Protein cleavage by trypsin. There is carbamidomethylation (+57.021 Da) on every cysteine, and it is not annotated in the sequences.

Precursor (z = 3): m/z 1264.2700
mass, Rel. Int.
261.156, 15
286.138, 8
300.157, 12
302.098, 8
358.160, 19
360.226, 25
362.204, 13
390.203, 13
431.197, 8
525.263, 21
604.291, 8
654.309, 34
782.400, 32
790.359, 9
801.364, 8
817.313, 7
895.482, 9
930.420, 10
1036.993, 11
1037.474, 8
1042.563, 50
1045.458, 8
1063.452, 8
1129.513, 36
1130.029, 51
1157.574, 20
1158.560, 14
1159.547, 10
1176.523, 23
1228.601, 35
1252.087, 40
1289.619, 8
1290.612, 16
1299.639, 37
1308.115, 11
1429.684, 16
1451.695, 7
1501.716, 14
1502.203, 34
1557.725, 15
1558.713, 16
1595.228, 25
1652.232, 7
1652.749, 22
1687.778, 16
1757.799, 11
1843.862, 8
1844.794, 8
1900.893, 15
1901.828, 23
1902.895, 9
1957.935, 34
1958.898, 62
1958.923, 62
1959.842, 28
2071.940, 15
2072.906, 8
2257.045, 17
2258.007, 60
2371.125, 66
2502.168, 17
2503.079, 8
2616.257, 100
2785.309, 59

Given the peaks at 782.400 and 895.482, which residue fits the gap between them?
The spacing comes out at 113.082. That corresponds to leucine or isoleucine (L/I), residue mass 113.084.

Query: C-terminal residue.
It is lysine (K).

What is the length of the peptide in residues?
Number of residues: 35.

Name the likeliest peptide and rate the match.
* VFLEDGETDGIIMIGEIGGSAEEEAADFLKEYNTK	99%

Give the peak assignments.
- 261.156: int(FL)
- 286.138: int(DGI)
- 302.098: int(EDG)
- 358.160: int(LED)
- 360.226: b3
- 362.204: y3
- 390.203: int(FLE)
- 525.263: y4
- 604.291: b5
- 654.309: y5
- 782.400: y6
- 790.359: b7
- 895.482: y7
- 1042.563: y8
- 1045.458: b10-H2O
- 1063.452: b10
- 1129.513: y21++
- 1157.574: y9
- 1176.523: b11
- 1228.601: y10
- 1289.619: b12
- 1299.639: y11
- 1308.115: y24++
- 1557.725: y13
- 1757.799: y15
- 1901.828: y17
- 1958.898: y18
- 2071.940: y19
- 2258.007: y21
- 2371.125: y22
- 2502.168: y23
- 2785.309: y26